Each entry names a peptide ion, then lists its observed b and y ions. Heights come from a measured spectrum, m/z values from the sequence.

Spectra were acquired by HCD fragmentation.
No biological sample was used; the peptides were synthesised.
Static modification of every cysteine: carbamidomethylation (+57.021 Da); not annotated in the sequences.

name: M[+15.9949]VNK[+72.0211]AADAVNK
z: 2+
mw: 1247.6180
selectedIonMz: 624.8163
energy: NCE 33
productMz: [147.113,247.111,261.156,360.224,361.154,431.261,444.743,501.764,546.288,561.270,617.325,632.307,688.362,703.344,818.371,888.479,889.408,1002.521,1101.590]
RelativeIntensity: [325,463,751,186,262,451,41,73,286,221,564,84,957,37,53,411,52,1000,131]
annotation: ["y1","b2","y2","y3","b3","y4","y8++","y9++","y5","b4","y6","b5","y7","b6","b7","y8","b8","y9","y10"]

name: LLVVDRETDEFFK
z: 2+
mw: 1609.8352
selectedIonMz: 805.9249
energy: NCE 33
productMz: [147.113,227.175,294.181,326.244,441.250,570.292,643.307,692.841,696.440,749.383,786.367,825.483,1041.557,1071.510,1170.600,1186.537,1285.606,1317.668,1384.674,1464.737]
RelativeIntensity: [576,646,678,131,198,227,39,106,37,76,32,40,770,73,1000,84,147,625,185,229]
annotation: ["y1","b2","y2","b3","y3","y4","y10++","y11++","b6","y12++","y6","b7","b9","y8","b10","y9","y10","b11","y11","b12"]

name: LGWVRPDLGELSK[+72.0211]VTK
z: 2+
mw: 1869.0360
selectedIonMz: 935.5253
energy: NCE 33
productMz: [147.113,171.113,248.160,347.229,357.192,456.261,547.345,562.298,581.322,612.362,618.840,634.377,662.356,747.461,762.414,811.949,824.441,862.473,878.983,937.525,994.547,1046.609,1123.589,1236.674,1258.689,1323.706,1414.790,1523.822,1622.890,1723.938]
RelativeIntensity: [697,46,1000,395,172,46,170,202,71,336,64,226,87,66,72,83,644,59,141,138,116,178,898,403,239,876,91,697,530,159]
annotation: ["y1","b2","y2","y3","b3","b4","y4","b10++","y10++","b5","b11++","y5","b12++","y6","b13++","b14++","b7","b15++","y15++","b8","b9","y9","b10","b11","y11","b12","y12","b13","b14","b15"]

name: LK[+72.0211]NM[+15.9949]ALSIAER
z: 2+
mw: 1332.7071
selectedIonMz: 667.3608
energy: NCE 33
productMz: [175.119,304.162,314.207,375.199,428.250,453.739,480.265,488.283,510.761,575.315,610.819,646.323,688.399,759.436,846.439,906.471,1020.514,1220.630]
RelativeIntensity: [230,77,502,255,189,13,22,134,14,553,136,51,418,550,14,242,1000,38]
annotation: ["y1","y2","b2","y3","b3","y8++","b8++","y4","y9++","y5","y10++","b5","y6","y7","b7","y8","y9","y10"]

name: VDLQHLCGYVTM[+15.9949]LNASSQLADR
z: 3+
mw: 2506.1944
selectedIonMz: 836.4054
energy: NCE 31
productMz: [175.119,290.146,361.183,424.217,474.267,481.239,593.304,661.822,689.358,776.390,847.427,866.419,923.440,957.956,961.470,1074.554,1147.057,1167.049,1286.620,1322.637]
RelativeIntensity: [1000,58,39,224,74,92,118,14,120,78,91,12,234,55,124,49,12,35,9,13]
annotation: ["y1","y2","y3","y8++","y4","y9++","b5","y12++","y6","y7","y8","b7","b8","y17++","y9","y10","y20++","b21++","b11","y12"]

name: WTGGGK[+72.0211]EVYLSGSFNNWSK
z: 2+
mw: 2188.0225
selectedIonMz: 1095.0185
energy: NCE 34
productMz: [147.113,234.145,288.134,420.224,534.267,648.310,939.432,1026.464,1139.548,1302.611]
RelativeIntensity: [569,257,316,480,524,211,412,1000,512,346]
annotation: ["y1","y2","b2","y3","y4","y5","y8","y9","y10","y11"]

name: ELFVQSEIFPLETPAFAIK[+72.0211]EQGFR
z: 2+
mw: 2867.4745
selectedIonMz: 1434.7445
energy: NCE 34
productMz: [243.134,390.202,507.267,1335.706,1775.933]
RelativeIntensity: [792,815,268,510,1000]
annotation: ["b2","b3","y4","y11","y15"]

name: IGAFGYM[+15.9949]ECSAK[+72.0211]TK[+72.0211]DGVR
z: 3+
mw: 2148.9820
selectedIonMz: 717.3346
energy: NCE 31
productMz: [171.113,175.119,242.150,274.187,323.680,331.209,374.203,389.218,446.236,446.240,474.261,509.780,553.296,609.303,633.311,646.352,747.400,756.339,852.882,852.884,881.393,885.381,910.398,938.908,947.516,1018.553,1105.585,1265.615]
RelativeIntensity: [265,345,193,58,49,433,128,51,333,333,126,23,9,99,12,401,1000,61,3,3,4,91,3,6,455,162,114,12]
annotation: ["b2","y1","b3","y2","y5++","y3","y6++","b4","y4","b5","y7++","y8++","y9++","b6","y10++","y5","y6","b7","y13++","b14++","y14++","b8","b15++","b16++","y7","y8","y9","y10"]

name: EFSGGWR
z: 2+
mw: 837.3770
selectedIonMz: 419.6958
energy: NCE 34
productMz: [175.119,277.118,355.174,361.198,418.220,475.241,562.273,709.342]
RelativeIntensity: [622,30,25,136,295,687,1000,69]
annotation: ["y1","b2","y6++","y2","y3","y4","y5","y6"]

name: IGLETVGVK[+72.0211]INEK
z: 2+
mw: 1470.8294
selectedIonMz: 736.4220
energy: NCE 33
productMz: [147.113,171.113,276.155,284.197,390.198,413.239,430.248,479.782,503.282,514.287,613.356,703.398,769.445,802.467,859.488,958.557,969.562,1059.604,1188.647,1301.731,1358.753]
RelativeIntensity: [78,247,46,137,300,70,12,16,232,27,18,325,8,157,1000,343,8,473,235,27,125]
annotation: ["y1","b2","y2","b3","y3","b4","y7++","y8++","y4","b5","b6","y5","b8","y6","y7","y8","b9","y9","y10","y11","y12"]

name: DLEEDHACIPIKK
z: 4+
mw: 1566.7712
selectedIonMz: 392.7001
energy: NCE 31
productMz: [147.113,200.148,229.118,243.176,275.208,277.170,299.718,322.857,358.161,361.199,379.733,388.292,404.213,405.667,415.252,447.227,483.781,484.922,485.345,541.295,598.429,605.816,670.337,758.459,810.326,829.496,966.555,970.357,1083.441]
RelativeIntensity: [249,8,190,354,336,7,9,25,14,13,15,112,46,13,43,24,71,19,1000,110,41,58,33,18,16,28,3,3,2]
annotation: ["y1","y5+++","b2","y4++","y2","y7+++","y5++","y8+++","b3","y9+++","y6++","y3","y10+++","b7++","y7++","y11+++","y8++","y12+++","y4","y9++","y5","y10++","y11++","y6","b7","y7","y8","b8","b9"]